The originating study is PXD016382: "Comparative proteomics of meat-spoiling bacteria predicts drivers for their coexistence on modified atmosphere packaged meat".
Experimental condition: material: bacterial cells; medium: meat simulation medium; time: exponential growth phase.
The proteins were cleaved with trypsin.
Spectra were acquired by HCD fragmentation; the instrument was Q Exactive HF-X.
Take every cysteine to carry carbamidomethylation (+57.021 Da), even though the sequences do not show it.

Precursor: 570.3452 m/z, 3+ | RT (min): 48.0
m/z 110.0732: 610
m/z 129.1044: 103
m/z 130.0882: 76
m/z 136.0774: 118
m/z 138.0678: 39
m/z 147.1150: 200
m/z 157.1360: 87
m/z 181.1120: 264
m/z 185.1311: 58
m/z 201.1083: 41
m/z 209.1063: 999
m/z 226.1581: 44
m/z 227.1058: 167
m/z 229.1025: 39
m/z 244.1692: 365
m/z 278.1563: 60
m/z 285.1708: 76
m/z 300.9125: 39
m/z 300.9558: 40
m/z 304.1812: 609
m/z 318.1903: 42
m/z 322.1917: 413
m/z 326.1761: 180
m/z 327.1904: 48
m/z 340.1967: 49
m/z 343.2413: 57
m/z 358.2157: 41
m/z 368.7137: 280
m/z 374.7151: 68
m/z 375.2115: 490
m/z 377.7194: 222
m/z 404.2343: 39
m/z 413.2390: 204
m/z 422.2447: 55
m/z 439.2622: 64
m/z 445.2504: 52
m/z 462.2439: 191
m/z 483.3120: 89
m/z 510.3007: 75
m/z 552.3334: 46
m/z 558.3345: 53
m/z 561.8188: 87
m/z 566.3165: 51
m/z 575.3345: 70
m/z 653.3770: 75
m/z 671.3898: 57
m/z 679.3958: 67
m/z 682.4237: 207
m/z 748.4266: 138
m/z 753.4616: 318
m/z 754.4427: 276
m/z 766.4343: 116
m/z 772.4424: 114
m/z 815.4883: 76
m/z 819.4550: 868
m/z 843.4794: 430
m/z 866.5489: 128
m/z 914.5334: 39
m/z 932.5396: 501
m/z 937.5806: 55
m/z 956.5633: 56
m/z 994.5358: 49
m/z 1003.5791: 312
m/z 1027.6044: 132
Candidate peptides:
1. RVLNSTTALALPEVPK (prob. 99%)
PTMs: none
Molecular formula: C76H133N21O23
Precursor mass error: +14.9 ppm
Share of listed intensity explained: 32%
Protein: Dihydrolipoyl dehydrogenase (lpdA, A0A1D2LH46)
Observed mass: 1708.014 Da
Order not shown by the fragments: R1-N4, S5-T6, P12-E13
Fragment annotation:
y1-H2O 129.1044
y1-NH3 130.0882
y1 147.1150
y2-H2O 226.1581
y2 244.1692
y5 2+ 285.1708
internal PEV 326.1761
b6-H2O 2+ 327.1904
y3 343.2413
b7-H2O 2+ 377.7194
b8-H2O 2+ 413.2390
b8 2+ 422.2447
internal LPEV 439.2622
b4 483.3120
b5-H2O 552.3334
b6-H2O 653.3770
b6 671.3898
y6 682.4237
y7 753.4616
b7 772.4424
a8 815.4883
b8 843.4794
y8 866.5489
y9 937.5806
b9 956.5633
b10 1027.6044
Probable co-eluting peptide: HALPFLSPMK/2 at m/z 570.82, with b2 209.1063, y2 278.1563, b3 322.1917, y3 375.2115, y4 462.2439, b5 566.3165, y5 575.3345, b7 766.4343, y7 819.4550, y8 932.5396, b9 994.5358, y9 1003.5791